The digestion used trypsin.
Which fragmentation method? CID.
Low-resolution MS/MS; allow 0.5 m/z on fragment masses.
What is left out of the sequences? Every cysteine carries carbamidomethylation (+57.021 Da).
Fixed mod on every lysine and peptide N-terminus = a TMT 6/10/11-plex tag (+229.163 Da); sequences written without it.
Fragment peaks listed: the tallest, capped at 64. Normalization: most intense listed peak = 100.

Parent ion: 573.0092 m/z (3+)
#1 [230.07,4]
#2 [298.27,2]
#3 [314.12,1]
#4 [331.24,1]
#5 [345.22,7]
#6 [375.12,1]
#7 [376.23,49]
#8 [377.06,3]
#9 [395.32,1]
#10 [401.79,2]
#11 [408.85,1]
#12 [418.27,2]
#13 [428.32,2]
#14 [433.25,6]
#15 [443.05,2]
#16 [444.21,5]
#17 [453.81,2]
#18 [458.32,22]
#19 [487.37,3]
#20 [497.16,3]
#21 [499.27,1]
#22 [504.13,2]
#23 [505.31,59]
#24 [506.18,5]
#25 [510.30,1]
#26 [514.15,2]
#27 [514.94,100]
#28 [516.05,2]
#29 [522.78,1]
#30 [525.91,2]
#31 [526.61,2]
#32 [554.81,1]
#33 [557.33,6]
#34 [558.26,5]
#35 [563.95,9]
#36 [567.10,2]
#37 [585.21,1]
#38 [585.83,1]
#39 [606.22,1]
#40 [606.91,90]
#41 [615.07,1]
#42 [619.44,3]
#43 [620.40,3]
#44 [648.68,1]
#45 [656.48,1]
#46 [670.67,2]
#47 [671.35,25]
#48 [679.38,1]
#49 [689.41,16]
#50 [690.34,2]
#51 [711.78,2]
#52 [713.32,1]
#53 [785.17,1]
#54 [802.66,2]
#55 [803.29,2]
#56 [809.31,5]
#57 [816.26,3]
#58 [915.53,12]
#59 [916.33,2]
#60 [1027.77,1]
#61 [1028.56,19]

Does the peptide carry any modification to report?
No modification to report.

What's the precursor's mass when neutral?
With 1.00728 as the proton mass, (m/z − 1.00728) × 3 = 1716.006 Da.

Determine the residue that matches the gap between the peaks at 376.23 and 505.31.
A residue mass of 129.04, that of glutamate (E), matches the observed gap of 129.08.

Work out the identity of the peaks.
345.22 b1+ | 376.23 y1+ | 377.06 y1+ 13C | 401.79 y5++ | 444.21 b2+ | 458.32 b7++ | 487.37 y2-H2O+ | 505.31 y2+ | 506.18 y2+ 13C | 514.94 b8++ | 557.33 b3+ | 567.10 parent-H2O+++ | 606.91 b10++ | 671.35 b11++ or y4-H2O+ | 689.41 y4+ | 690.34 y4+ 13C | 816.26 b6+ | 915.53 b7+ | 916.33 b7+ 13C | 1028.56 b8+

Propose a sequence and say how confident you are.
DVIGSDVLLAEK
Probability: 0.99
Competing matches: none

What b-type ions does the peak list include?
b1, b2, b3, b6, b7, b8 and b10.